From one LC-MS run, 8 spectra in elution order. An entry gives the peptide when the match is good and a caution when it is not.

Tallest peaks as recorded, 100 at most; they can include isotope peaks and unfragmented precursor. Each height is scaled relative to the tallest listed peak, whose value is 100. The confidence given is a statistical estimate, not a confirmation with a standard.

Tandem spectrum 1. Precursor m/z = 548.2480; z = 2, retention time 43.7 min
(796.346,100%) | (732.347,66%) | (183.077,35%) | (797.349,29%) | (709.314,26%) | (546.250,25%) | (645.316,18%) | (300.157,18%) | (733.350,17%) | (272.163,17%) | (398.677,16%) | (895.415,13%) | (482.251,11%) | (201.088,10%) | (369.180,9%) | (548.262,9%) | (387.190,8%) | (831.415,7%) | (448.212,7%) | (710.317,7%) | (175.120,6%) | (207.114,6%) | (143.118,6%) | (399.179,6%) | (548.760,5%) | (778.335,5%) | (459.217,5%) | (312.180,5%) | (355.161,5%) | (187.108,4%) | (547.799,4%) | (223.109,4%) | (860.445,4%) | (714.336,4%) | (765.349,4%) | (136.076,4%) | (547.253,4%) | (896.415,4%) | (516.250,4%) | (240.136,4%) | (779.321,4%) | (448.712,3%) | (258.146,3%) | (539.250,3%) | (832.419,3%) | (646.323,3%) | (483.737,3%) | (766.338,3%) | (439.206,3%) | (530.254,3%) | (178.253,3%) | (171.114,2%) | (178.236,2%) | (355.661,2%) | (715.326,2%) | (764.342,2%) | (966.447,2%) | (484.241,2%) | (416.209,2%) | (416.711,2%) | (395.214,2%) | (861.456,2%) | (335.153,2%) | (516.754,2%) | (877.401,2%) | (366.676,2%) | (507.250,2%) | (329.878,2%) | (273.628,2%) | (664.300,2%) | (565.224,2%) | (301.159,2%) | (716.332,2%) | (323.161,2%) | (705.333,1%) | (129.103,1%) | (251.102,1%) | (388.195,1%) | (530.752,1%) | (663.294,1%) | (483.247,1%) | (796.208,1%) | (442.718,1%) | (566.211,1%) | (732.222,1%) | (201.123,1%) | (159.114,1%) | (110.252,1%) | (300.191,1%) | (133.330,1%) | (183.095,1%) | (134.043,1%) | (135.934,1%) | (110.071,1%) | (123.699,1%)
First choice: [Acetyl]-SAVSYSM[Oxidation]HR (confidence 0.99)
Modifications: acetylation on the N-terminus and oxidation on M7 | Matched intensity: 86% | Backbone bonds with an ion: 8 of 8 | Organism: Caenorhabditis elegans
Identified fragments: H immonium at 110.07; Y immonium at 136.08; internal-AV-CO at 143.12; internal-VS-CO at 159.11; internal-AV at 171.11; y1 at 175.12; b2-H2O at 183.08; internal-VS at 187.11; b2 at 201.09; internal-SY-CO at 223.11; internal-AVS-H2O at 240.14; internal-SY at 251.10; internal-AVS at 258.15; a3 at 272.16; y4^2 at 273.63; b3 at 300.16; b3 iso1 at 301.16; y2 at 312.18; y5-CH4SO^2 at 323.16; y5^2 at 355.16; y5^2 iso1 at 355.66; y6-CH4SO^2 at 366.68; b4-H2O at 369.18; b4 at 387.19; b4 iso1 at 388.20; y6^2 at 398.68; y6^2 iso1 at 399.18; y7-CH4SO^2 at 416.21; y7-CH4SO^2 iso1 at 416.71; y7-H2O^2 at 439.21; y7^2 at 448.21; y7^2 iso1 at 448.71; y3 at 459.22; y4-CH4SO at 482.25; prec-CH4SO^2 at 516.25; prec-CH4SO^2 iso1 at 516.75; prec-H2O^2 at 539.25; y4 at 546.25; y4 iso1 at 547.25; y5-CH4SO at 645.32; y5-CH4SO iso1 at 646.32; y5 at 709.31; y5 iso1 at 710.32; y6-CH4SO at 732.35; y6-CH4SO iso1 at 733.35; y6-H2O at 778.34; y6-NH3 at 779.32; y6 at 796.35; y6 iso1 at 797.35; y7-CH4SO at 831.42; y7-CH4SO iso1 at 832.42; y7-H2O at 877.40; y7 at 895.42; y7 iso1 at 896.42; y8 at 966.45

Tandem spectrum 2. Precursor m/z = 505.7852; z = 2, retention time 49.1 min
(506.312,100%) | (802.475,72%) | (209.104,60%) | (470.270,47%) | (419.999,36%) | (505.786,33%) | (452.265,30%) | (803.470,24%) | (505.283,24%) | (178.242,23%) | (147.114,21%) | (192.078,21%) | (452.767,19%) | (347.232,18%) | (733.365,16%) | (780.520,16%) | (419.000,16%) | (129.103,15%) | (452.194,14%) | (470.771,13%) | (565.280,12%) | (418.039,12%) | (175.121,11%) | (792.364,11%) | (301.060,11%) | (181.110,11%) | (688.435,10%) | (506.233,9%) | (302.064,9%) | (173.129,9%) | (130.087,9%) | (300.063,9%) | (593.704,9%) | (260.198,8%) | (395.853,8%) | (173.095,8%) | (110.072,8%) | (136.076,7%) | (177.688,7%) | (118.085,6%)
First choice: AHNEIVSIK (confidence 0.99)
Modifications: none | Matched intensity: 46% | Backbone bonds with an ion: 8 of 8 | Organism: Caenorhabditis elegans
Identified fragments: H immonium at 110.07; y1-H2O at 129.10; y1-NH3 at 130.09; y1 at 147.11; a2 at 181.11; b2 at 209.10; y2 at 260.20; y3 at 347.23; b4 at 452.19; y8^2 at 470.27; y8^2 iso1 at 470.77; prec^2 at 505.79; b5 at 565.28; y6 at 688.44; b7-H2O at 733.37; y7 at 802.48

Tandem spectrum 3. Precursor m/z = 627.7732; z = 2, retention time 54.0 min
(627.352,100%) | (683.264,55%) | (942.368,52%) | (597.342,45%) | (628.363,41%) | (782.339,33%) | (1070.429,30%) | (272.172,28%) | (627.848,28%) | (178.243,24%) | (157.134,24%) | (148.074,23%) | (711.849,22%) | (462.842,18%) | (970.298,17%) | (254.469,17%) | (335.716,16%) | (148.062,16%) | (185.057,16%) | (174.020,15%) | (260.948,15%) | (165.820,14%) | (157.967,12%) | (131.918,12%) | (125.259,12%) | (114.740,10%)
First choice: ALQC[Carbamidomethyl]VC[Carbamidomethyl]C[Carbamidomethyl]TSR (confidence 0.90)
Modifications: carbamidomethylation on C4, carbamidomethylation on C6 and carbamidomethylation on C7 | Matched intensity: 28% | Backbone bonds with an ion: 4 of 9 | Organism: Caenorhabditis elegans
Identified fragments: a2 at 157.13; y5 at 683.26; y6 at 782.34; y7 at 942.37; y8 at 1070.43

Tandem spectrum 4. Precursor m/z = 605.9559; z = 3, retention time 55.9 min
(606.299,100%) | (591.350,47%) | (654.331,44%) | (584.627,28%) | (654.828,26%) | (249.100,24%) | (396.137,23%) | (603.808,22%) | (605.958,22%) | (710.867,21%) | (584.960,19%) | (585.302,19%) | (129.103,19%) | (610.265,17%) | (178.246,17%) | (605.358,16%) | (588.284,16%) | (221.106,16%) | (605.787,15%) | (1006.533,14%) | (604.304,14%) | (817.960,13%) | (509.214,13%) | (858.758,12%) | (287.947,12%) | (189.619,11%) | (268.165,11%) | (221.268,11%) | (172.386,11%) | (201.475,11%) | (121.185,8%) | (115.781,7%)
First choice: [Gln->pyro-Glu]-QHM[Oxidation]LTAEDDGKTTTIR (confidence 0.90)
Modifications: cyclisation to pyroglutamate on the N-terminus and oxidation on M3 | Matched intensity: 51% | Backbone bonds with an ion: 6 of 15 | Organism: Caenorhabditis elegans
Identified fragments: a2 at 221.11; b2 at 249.10; b3 at 396.14; b4 at 509.21; prec-CH4SO^3 at 584.63; prec-CH4SO^3 iso1 at 584.96; y5 at 591.35; y11^2 at 603.81; prec^3 at 605.96; b5 at 610.27; y12^2 at 654.33; y12^2 iso1 at 654.83; y13^2 at 710.87; y9 at 1006.53

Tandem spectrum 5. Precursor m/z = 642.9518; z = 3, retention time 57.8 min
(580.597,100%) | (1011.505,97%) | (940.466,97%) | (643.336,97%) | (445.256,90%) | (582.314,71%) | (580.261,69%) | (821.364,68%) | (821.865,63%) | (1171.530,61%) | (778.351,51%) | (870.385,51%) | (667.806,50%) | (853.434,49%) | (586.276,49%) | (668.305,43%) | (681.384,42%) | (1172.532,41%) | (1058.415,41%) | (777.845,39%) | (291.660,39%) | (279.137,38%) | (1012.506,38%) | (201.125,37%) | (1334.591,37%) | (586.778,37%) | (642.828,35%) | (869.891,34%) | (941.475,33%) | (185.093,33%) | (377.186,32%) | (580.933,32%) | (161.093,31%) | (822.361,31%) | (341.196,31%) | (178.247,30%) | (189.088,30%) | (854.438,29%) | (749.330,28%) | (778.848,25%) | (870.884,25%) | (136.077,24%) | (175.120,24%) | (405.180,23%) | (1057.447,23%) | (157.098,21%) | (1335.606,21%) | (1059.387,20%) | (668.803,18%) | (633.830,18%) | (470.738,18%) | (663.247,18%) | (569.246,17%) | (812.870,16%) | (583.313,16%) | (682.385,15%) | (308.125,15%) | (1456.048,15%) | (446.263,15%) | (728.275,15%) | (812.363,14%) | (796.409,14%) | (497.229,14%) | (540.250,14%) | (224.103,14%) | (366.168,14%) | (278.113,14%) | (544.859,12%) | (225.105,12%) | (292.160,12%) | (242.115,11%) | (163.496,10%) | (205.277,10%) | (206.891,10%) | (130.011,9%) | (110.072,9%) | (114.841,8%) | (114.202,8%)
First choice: TSPSGYYC[Carbamidomethyl]ASGDVHGNVR (confidence 0.99)
Modifications: carbamidomethylation on C8 | Matched intensity: 74% | Backbone bonds with an ion: 14 of 17 | Organism: Caenorhabditis elegans
Identified fragments: H immonium at 110.07; Y immonium at 136.08; internal-SP-CO at 157.10; a2 at 161.09; y1 at 175.12; internal-SP at 185.09; b2 at 189.09; internal-PSG-H2O at 224.10; internal-PSG at 242.12; y5^2 at 291.66; y5^2 iso1 at 292.16; internal-SGY at 308.13; y6^2 at 341.20; internal-PSGY at 405.18; y4 at 445.26; y4 iso1 at 446.26; y9^2 at 470.74; y16^3 at 580.26; y16^3 iso1 at 580.60; y16^3 iso2 at 580.93; y5 at 582.31; y5 iso1 at 583.31; y11^2 at 586.28; y11^2 iso1 at 586.78; y12^2 at 667.81; y12^2 iso1 at 668.31; y12^2 iso2 at 668.80; y6 at 681.38; y6 iso1 at 682.39; internal-PSGYYC[Carbamidomethyl] at 728.28; y13^2 at 749.33; y14^2 at 777.85; y14^2 iso1 at 778.35; y14^2 iso2 at 778.85; y7 at 796.41; y15-H2O^2 at 812.36; y15-H2O^2 iso1 at 812.87; y15^2 at 821.36; y15^2 iso1 at 821.87; y15^2 iso2 at 822.36; y8 at 853.43; y8 iso1 at 854.44; y16^2 at 869.89; y9 at 940.47; y9 iso1 at 941.48; y10 at 1011.51; y10 iso1 at 1012.51; y11 at 1171.53; y11 iso1 at 1172.53; y12 at 1334.59

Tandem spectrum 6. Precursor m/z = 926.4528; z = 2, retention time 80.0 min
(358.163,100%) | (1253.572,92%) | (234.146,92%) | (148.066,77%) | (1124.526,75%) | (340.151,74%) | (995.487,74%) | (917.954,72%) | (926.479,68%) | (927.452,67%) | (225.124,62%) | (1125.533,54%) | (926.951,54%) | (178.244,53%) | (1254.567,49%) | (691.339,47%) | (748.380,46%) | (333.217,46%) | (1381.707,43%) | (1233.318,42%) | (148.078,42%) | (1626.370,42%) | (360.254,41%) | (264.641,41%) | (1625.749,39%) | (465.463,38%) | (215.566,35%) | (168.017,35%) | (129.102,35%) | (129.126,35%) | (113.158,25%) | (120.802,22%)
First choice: ELDLKEEGQEYGQVSK (confidence 0.90)
Modifications: none | Matched intensity: 51% | Backbone bonds with an ion: 7 of 15 | Organism: Caenorhabditis elegans
Identified fragments: y1-H2O at 129.10; b2-H2O at 225.12; y2 at 234.15; y3 at 333.22; b3-H2O at 340.15; b3 at 358.16; y12^2 at 691.34; prec-NH3^2 at 917.95; y9 at 995.49; y10 at 1124.53; y10 iso1 at 1125.53; y11 at 1253.57; y11 iso1 at 1254.57

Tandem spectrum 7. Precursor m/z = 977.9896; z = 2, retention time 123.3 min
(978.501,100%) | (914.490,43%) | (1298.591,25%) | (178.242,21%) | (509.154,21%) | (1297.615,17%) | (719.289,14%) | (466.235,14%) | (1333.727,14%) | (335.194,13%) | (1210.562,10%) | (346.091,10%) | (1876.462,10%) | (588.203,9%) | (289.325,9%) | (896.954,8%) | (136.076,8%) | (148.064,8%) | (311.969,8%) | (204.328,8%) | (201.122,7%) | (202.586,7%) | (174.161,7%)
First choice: YDDDIEVGKEIVIMSTK (confidence 0.90)
Modifications: none | Matched intensity: 20% | Backbone bonds with an ion: 4 of 16 | Organism: Caenorhabditis elegans
Identified fragments: Y immonium at 136.08; y3 at 335.19; internal-DDD at 346.09; y4 at 466.24; b4 at 509.15; y12 at 1333.73

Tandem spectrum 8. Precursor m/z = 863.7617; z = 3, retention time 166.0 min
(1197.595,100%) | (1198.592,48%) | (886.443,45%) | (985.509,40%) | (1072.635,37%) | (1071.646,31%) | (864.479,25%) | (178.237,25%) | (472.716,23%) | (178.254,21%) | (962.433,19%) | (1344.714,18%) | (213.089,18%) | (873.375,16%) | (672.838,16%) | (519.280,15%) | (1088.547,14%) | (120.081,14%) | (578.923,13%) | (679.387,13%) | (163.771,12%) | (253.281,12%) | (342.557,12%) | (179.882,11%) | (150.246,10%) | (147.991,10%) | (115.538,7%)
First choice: TMLAM[Oxidation]PETALGLFPDVGGSYFLSR (confidence 0.35) or TM[Oxidation]LAMPETALGLFPDVGGSYFLSR (confidence 0.25) or something unlisted (confidence 0.40)
The fragments leave the site open.
Identified fragments for the leading candidate: F immonium at 120.08; internal-PD at 213.09; y12^2 at 672.84; b8-H2O at 873.38; y8 at 886.44; b9 at 962.43; y9 at 985.51; y11 at 1197.60; y11 iso1 at 1198.59

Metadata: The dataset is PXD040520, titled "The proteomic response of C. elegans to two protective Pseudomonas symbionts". organism=Caenorhabditis elegans. Experimental condition: material: whole body; genotype: wild type; treatment: Pseudomonas lurida MYb11; time: 12 h post L4 (young adult); medium: peptone-free medium plates. Peptides were generated by digestion with trypsin. The spectra come from Orbitrap Fusion Lumos, and fragmentation was by HCD.